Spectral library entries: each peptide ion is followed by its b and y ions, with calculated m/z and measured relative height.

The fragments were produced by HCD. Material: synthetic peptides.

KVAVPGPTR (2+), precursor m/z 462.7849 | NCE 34
175.12 Th, 17 = y1
228.17 Th, 5 = b2
264.15 Th, 3 = y5(2+)
299.21 Th, 4 = b3
373.22 Th, 1 = y3
398.28 Th, 8 = b4
430.24 Th, 4 = y4
527.29 Th, 100 = y5
626.36 Th, 12 = y6
697.40 Th, 69 = y7
796.47 Th, 26 = y8

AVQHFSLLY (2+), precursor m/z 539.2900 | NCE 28
171.11 Th, 2 = b2
182.08 Th, 100 = y1
295.17 Th, 36 = y2
335.67 Th, 2 = b6(2+)
392.21 Th, 3 = b7(2+)
436.23 Th, 6 = b4
448.75 Th, 3 = b8(2+)
583.30 Th, 13 = b5
670.33 Th, 22 = b6
779.41 Th, 3 = y6
783.41 Th, 89 = b7
896.50 Th, 64 = b8
907.47 Th, 3 = y7

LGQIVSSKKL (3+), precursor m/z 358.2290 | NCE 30
132.10 Th, 8 = y1
171.11 Th, 22 = b2
260.20 Th, 52 = y2
281.68 Th, 10 = y5(2+)
299.17 Th, 100 = b3
331.22 Th, 10 = y6(2+)
387.76 Th, 10 = y7(2+)
388.29 Th, 14 = y3
412.26 Th, 10 = b4
475.32 Th, 19 = y4
480.30 Th, 22 = y9(2+)
562.36 Th, 98 = y5
598.36 Th, 3 = b6
661.42 Th, 87 = y6
774.51 Th, 43 = y7

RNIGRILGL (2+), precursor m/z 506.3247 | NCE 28
132.10 Th, 26 = y1
189.12 Th, 61 = y2
271.15 Th, 13 = b2
299.18 Th, 39 = b5(2+)
302.21 Th, 18 = y3
355.72 Th, 8 = b6(2+)
384.24 Th, 11 = b3
412.27 Th, 18 = b7(2+)
440.78 Th, 26 = b8(2+)
628.41 Th, 24 = y6
741.50 Th, 29 = y7
855.54 Th, 100 = y8

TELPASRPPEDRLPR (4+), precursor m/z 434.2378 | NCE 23
231.10 Th, 23 = b2
271.18 Th, 1 = y4(2+)
328.70 Th, 7 = y5(2+)
344.18 Th, 3 = b3
431.91 Th, 2 = y11(3+)
464.26 Th, 76 = y12(3+)
501.95 Th, 100 = y13(3+)
544.97 Th, 21 = y14(3+)
695.88 Th, 1 = y12(2+)

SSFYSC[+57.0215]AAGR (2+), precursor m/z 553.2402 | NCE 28
175.07 Th, 10 = b2
175.12 Th, 2 = y1
232.14 Th, 7 = y2
303.18 Th, 8 = y3
311.14 Th, 10 = y6(2+)
322.14 Th, 15 = b3
374.21 Th, 10 = y4
392.67 Th, 6 = y7(2+)
466.21 Th, 14 = y8(2+)
485.20 Th, 3 = b4
509.72 Th, 1 = y9(2+)
534.25 Th, 24 = y5
572.24 Th, 1 = b5
621.28 Th, 100 = y6
784.34 Th, 71 = y7
931.41 Th, 20 = y8

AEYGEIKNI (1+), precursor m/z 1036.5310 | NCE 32
201.09 Th, 19 = b2
246.14 Th, 18 = y2
364.15 Th, 21 = b3
374.24 Th, 84 = y3
421.17 Th, 38 = b4
487.32 Th, 22 = y4
550.21 Th, 100 = b5
663.30 Th, 36 = b6
673.39 Th, 14 = y6
836.45 Th, 13 = y7
905.44 Th, 44 = b8

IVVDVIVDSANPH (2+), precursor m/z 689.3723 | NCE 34
156.08 Th, 33 = y1
213.16 Th, 100 = b2
253.13 Th, 98 = y2
312.23 Th, 9 = b3
367.17 Th, 15 = y3
427.26 Th, 64 = b4
438.21 Th, 8 = y4
525.24 Th, 23 = y5
526.32 Th, 18 = b5
639.41 Th, 3 = b6
640.27 Th, 25 = y6
739.34 Th, 38 = y7
852.42 Th, 28 = y8
951.49 Th, 8 = y9
1066.52 Th, 16 = y10
1165.58 Th, 17 = y11

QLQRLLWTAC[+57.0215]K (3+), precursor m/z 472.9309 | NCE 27
147.11 Th, 13 = y1
242.15 Th, 5 = b2
263.66 Th, 5 = b4(2+)
307.14 Th, 32 = y2
320.20 Th, 5 = b5(2+)
333.16 Th, 5 = y5(2+)
378.18 Th, 29 = y3
479.23 Th, 63 = y4
524.29 Th, 16 = y8(2+)
526.31 Th, 3 = b4
588.32 Th, 53 = y9(2+)
635.84 Th, 8 = b10(2+)
639.39 Th, 8 = b5
644.86 Th, 24 = y10(2+)
665.31 Th, 100 = y5
752.48 Th, 11 = b6
778.39 Th, 11 = y6

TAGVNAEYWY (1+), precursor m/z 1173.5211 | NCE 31
173.09 Th, 33 = b2
230.11 Th, 100 = b3
329.18 Th, 69 = b4
368.16 Th, 34 = y2
443.22 Th, 54 = b5
514.26 Th, 94 = b6
643.30 Th, 99 = b7
806.37 Th, 57 = b8

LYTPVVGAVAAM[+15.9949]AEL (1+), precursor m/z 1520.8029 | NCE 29
277.15 Th, 6 = b2
378.20 Th, 11 = b3
479.22 Th, 17 = y4
550.25 Th, 20 = y5
574.32 Th, 27 = b5
621.29 Th, 17 = y6
673.39 Th, 43 = b6
720.36 Th, 25 = y7
730.41 Th, 17 = b7
791.40 Th, 10 = y8
801.45 Th, 100 = b8
848.42 Th, 38 = y9
900.52 Th, 84 = b9
947.49 Th, 31 = y10
971.56 Th, 58 = b10
1042.59 Th, 41 = b11
1143.61 Th, 72 = y12
1189.63 Th, 28 = b12
1244.66 Th, 17 = y13
1260.67 Th, 25 = b13
1389.71 Th, 13 = b14
1407.72 Th, 8 = y14

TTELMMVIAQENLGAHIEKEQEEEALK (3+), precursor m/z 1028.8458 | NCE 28
147.11 Th, 20 = y1
203.10 Th, 20 = b2
332.15 Th, 40 = b3
445.23 Th, 40 = b4
576.27 Th, 40 = b5
806.38 Th, 20 = b7
1048.02 Th, 20 = y18(2+)
1083.54 Th, 80 = y19(2+)
1140.08 Th, 100 = y20(2+)
1189.61 Th, 60 = y21(2+)
1255.13 Th, 60 = y22(2+)
1320.65 Th, 20 = y23(2+)
1482.74 Th, 20 = y12

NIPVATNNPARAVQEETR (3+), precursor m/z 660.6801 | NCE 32
175.12 Th, 3 = y1
228.13 Th, 6 = b2
276.17 Th, 9 = y2
405.21 Th, 2 = y3
578.81 Th, 5 = y10(2+)
635.83 Th, 2 = y11(2+)
662.31 Th, 2 = y5
692.85 Th, 6 = y12(2+)
743.37 Th, 13 = y13(2+)
761.38 Th, 2 = y6
778.89 Th, 62 = y14(2+)
828.43 Th, 20 = y15(2+)
832.42 Th, 2 = y7
876.95 Th, 100 = y16(2+)